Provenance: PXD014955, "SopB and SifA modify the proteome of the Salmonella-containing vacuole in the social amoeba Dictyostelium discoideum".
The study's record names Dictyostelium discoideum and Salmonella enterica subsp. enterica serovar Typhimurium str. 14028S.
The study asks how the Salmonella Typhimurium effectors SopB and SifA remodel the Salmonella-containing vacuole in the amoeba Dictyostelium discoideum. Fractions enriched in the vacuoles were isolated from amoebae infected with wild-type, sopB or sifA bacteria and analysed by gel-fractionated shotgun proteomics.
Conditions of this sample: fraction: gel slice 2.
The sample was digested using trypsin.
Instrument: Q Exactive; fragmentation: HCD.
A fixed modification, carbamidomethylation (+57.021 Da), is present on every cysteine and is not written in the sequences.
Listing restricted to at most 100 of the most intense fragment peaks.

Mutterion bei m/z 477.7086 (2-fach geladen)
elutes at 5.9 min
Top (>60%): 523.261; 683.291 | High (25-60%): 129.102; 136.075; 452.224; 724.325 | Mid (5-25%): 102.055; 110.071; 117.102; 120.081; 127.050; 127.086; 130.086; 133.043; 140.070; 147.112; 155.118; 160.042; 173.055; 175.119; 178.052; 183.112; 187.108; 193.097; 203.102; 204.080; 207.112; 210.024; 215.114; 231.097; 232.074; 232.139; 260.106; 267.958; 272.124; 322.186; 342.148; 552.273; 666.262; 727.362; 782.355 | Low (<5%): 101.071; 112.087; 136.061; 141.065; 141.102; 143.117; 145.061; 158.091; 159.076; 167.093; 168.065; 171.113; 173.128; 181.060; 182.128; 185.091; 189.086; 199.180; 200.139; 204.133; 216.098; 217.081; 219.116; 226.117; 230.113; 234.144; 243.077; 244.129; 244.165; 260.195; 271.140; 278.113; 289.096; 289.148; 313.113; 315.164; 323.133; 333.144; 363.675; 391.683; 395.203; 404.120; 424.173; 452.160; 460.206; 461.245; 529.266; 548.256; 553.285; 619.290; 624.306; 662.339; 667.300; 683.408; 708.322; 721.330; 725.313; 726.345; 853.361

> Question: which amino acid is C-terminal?
R, arginine.

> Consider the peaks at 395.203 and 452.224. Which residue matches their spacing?
Gap: 57.021 | Match: glycine (G) | Residue mass: 57.021

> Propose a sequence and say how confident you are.
GDVCAGYGR
Conf.: confident

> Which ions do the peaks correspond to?
- 175.119: y(1)
- 232.139: y(2)
- 395.203: y(3)
- 452.224: y(4)
- 523.261: y(5)
- 683.291: y(6)
- 342.148: y(6)^2
- 782.355: y(7)
- 391.683: y(7)^2
- 173.055: b(2)
- 272.124: b(3)
- 158.091: y(1)-17
- 215.114: y(2)-17
- 666.262: y(6)-17
- 145.061: a(2)
- 244.129: a(3)
- 204.080: internal CA-28
- 232.074: internal CA
- 260.106: internal VC
- 278.113: internal GYG
- 289.096: internal CAG
- 452.160: internal CAGY
- 112.087: immonium R-17
- 133.043: immonium C(cam)
- 136.075: immonium Y

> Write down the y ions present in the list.
y1, y2, y3, y4, y5, y6 and y7.

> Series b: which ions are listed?
b2 and b3.